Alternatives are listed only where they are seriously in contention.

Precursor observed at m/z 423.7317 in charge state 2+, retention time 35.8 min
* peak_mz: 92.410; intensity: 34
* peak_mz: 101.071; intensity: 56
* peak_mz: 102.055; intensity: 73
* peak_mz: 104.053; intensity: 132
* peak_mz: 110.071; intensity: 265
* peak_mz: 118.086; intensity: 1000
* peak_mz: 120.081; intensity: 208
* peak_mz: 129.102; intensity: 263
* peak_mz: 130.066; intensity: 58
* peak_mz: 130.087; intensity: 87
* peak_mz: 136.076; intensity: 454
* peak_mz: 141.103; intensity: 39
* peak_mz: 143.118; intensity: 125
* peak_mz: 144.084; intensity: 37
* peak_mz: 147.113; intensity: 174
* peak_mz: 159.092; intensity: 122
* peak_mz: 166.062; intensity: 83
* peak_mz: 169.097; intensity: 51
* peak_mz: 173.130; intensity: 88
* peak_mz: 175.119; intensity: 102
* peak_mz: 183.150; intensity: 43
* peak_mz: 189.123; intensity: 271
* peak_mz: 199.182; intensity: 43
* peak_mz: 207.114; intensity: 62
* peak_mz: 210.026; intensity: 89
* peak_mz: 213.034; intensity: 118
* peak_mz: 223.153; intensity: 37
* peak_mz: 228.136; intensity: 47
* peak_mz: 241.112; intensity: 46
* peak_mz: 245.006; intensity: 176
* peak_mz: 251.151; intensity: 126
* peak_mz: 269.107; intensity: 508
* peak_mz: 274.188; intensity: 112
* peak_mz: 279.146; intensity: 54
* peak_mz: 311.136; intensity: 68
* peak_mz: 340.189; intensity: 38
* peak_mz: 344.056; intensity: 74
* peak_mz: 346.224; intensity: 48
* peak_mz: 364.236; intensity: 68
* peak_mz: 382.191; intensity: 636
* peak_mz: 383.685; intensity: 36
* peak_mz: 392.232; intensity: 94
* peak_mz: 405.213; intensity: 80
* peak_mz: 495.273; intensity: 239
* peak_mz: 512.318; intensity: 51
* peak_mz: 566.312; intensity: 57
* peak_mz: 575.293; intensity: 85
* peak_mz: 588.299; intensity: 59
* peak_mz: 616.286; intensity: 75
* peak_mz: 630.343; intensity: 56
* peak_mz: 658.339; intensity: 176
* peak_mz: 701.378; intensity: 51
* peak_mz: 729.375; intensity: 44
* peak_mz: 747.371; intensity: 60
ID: MHLLYAV 95%
Calculated monoisotopic mass: 845.4469 Da | Error: +2.2 ppm | Share of listed intensity explained: 56% | Backbone bonds with an ion: 5 of 6 | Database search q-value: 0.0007 | Protein match: Ankycorbin (RAI14, Q9P0K7) | Measured neutral mass: 845.449 Da | Peptide ends: one end was not made by the enzyme | Residues the ladder does not order: M1-H2
Ion assignments:
* peak_mz: 92.410; intensity: 34; id: n/a
* peak_mz: 101.071; intensity: 56; id: n/a
* peak_mz: 102.055; intensity: 73; id: n/a
* peak_mz: 104.053; intensity: 132; id: immonium M
* peak_mz: 110.071; intensity: 265; id: immonium H
* peak_mz: 118.086; intensity: 1000; id: y1
* peak_mz: 120.081; intensity: 208; id: n/a
* peak_mz: 129.102; intensity: 263; id: n/a
* peak_mz: 130.066; intensity: 58; id: n/a
* peak_mz: 130.087; intensity: 87; id: n/a
* peak_mz: 136.076; intensity: 454; id: immonium Y
* peak_mz: 141.103; intensity: 39; id: n/a
* peak_mz: 143.118; intensity: 125; id: n/a
* peak_mz: 144.084; intensity: 37; id: n/a
* peak_mz: 147.113; intensity: 174; id: n/a
* peak_mz: 159.092; intensity: 122; id: n/a
* peak_mz: 166.062; intensity: 83; id: n/a
* peak_mz: 169.097; intensity: 51; id: n/a
* peak_mz: 173.130; intensity: 88; id: n/a
* peak_mz: 175.119; intensity: 102; id: n/a
* peak_mz: 183.150; intensity: 43; id: n/a
* peak_mz: 189.123; intensity: 271; id: y2
* peak_mz: 199.182; intensity: 43; id: n/a
* peak_mz: 207.114; intensity: 62; id: n/a
* peak_mz: 210.026; intensity: 89; id: n/a
* peak_mz: 213.034; intensity: 118; id: n/a
* peak_mz: 223.153; intensity: 37; id: internal-HL-CO
* peak_mz: 228.136; intensity: 47; id: n/a
* peak_mz: 241.112; intensity: 46; id: a2
* peak_mz: 245.006; intensity: 176; id: n/a
* peak_mz: 251.151; intensity: 126; id: internal-HL
* peak_mz: 269.107; intensity: 508; id: b2
* peak_mz: 274.188; intensity: 112; id: n/a
* peak_mz: 279.146; intensity: 54; id: n/a
* peak_mz: 311.136; intensity: 68; id: n/a
* peak_mz: 340.189; intensity: 38; id: n/a
* peak_mz: 344.056; intensity: 74; id: n/a
* peak_mz: 346.224; intensity: 48; id: n/a
* peak_mz: 364.236; intensity: 68; id: internal-HLL
* peak_mz: 382.191; intensity: 636; id: b3
* peak_mz: 383.685; intensity: 36; id: n/a
* peak_mz: 392.232; intensity: 94; id: n/a
* peak_mz: 405.213; intensity: 80; id: n/a
* peak_mz: 495.273; intensity: 239; id: b4
* peak_mz: 512.318; intensity: 51; id: n/a
* peak_mz: 566.312; intensity: 57; id: n/a
* peak_mz: 575.293; intensity: 85; id: n/a
* peak_mz: 588.299; intensity: 59; id: n/a
* peak_mz: 616.286; intensity: 75; id: n/a
* peak_mz: 630.343; intensity: 56; id: a5
* peak_mz: 658.339; intensity: 176; id: b5
* peak_mz: 701.378; intensity: 51; id: a6
* peak_mz: 729.375; intensity: 44; id: b6
* peak_mz: 747.371; intensity: 60; id: n/a

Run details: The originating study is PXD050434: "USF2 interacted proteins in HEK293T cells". organism=Homo sapiens. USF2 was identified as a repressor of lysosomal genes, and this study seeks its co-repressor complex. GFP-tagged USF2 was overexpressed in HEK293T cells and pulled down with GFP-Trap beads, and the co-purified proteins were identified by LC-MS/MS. Sample conditions: strain: HEK293T; material: cells; genotype: overexpression of GFP-USF2; treatment: GFP-Trap pull-down (bait GFP-USF2); extract: GFP-Trap eluate. Enzyme: trypsin. Acquisition details: instrument Orbitrap Exploris 240, fragmentation HCD.